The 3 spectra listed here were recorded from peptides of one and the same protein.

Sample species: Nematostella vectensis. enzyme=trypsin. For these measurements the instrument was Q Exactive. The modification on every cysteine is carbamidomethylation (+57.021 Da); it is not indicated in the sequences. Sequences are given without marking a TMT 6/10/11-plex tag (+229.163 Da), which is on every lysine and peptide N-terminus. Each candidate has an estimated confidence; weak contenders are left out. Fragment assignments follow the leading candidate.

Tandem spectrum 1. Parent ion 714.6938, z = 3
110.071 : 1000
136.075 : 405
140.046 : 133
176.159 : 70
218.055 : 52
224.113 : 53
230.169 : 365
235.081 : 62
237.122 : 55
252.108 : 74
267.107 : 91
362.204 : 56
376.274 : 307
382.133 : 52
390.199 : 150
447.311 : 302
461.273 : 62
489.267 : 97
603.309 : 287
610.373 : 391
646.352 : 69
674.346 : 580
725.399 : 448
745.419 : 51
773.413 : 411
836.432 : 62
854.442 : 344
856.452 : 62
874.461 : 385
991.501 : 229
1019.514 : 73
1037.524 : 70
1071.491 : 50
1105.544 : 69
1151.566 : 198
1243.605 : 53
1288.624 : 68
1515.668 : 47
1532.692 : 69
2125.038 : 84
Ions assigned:
mz,ion
110.071,imm. H
136.075,imm. Y
224.113,int(NH-CO)
230.169,tag ion
252.108,int(NH)
267.107,int(HE)
362.204,a1
376.274,y1
382.133,int(HED)
390.199,b1
447.311,y2
461.273,a2
489.267,b2
603.309,b3
610.373,y3
646.352,a4
674.346,b4
725.399,y4
745.419,a5
773.413,b5
836.432,y5-H2O
854.442,y5
856.452,b6-H2O
874.461,b6
991.501,y6
1019.514,b7-H2O
1037.524,b7
1105.544,y7
1151.566,b8
1288.624,b9
1515.668,b11-NH3
1532.692,b11
Possible identities:
- CVNAVTYNHEDYAK: 99%

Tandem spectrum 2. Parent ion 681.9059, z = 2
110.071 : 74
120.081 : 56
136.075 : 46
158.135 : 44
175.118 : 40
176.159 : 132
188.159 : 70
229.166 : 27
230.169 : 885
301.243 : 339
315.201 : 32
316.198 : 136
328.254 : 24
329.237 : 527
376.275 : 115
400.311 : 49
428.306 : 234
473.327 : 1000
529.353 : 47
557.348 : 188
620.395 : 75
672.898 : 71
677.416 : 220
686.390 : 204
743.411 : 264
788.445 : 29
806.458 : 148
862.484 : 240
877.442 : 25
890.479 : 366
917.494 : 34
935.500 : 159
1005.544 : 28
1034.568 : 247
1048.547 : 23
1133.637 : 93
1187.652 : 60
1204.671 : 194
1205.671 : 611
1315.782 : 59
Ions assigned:
mz,ion
120.081,imm. F
230.169,tag ion
301.243,a1
329.237,b1
376.275,y1
400.311,a2
428.306,b2
473.327,y2
529.353,a3
557.348,b3
620.395,y3
672.898,p-H2O 2+
677.416,y4
686.390,b4
743.411,b5
788.445,y5-H2O
806.458,y5
862.484,a6
890.479,b6
917.494,y6-H2O
935.500,y6
1034.568,y7
Possible identities:
- VVEEGFPK: 99%

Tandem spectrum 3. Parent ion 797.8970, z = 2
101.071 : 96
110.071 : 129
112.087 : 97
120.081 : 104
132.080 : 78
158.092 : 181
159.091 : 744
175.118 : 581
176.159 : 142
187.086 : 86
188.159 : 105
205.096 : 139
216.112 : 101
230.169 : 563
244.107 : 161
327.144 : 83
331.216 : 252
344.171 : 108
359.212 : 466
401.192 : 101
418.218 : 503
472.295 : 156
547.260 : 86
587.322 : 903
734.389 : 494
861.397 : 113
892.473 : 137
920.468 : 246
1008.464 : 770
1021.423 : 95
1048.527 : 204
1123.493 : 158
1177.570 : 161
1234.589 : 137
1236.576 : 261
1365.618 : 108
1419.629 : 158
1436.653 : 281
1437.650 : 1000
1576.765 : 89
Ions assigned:
mz,ion
101.071,imm. Q
112.087,imm. R-NH3
120.081,imm. F
158.092,y1-NH3
159.091,imm. W
175.118,y1
216.112,int(GW-CO)
230.169,tag ion
244.107,int(GW)
331.216,a1
344.171,y2-NH3
359.212,b1
401.192,y3-NH3
418.218,y3
472.295,b2
547.260,y4
587.322,b3
734.389,b4
861.397,y6
892.473,a5
920.468,b5
1008.464,y7
1048.527,b6
1123.493,y8
1177.570,b7
1234.589,b8
1236.576,y9
Possible identities:
- ELDFWQEGWR: 99%

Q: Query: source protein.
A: Presequence protease, mitochondrial (NEMVEDRAFT_v1g88690, A7RPA0).

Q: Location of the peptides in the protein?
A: ELDFWQEGWR (136-145), VVEEGFPK (377-384), CVNAVTYNHEDYAK (830-843).

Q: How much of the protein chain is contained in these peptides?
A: 32 out of 1001 residues (3%).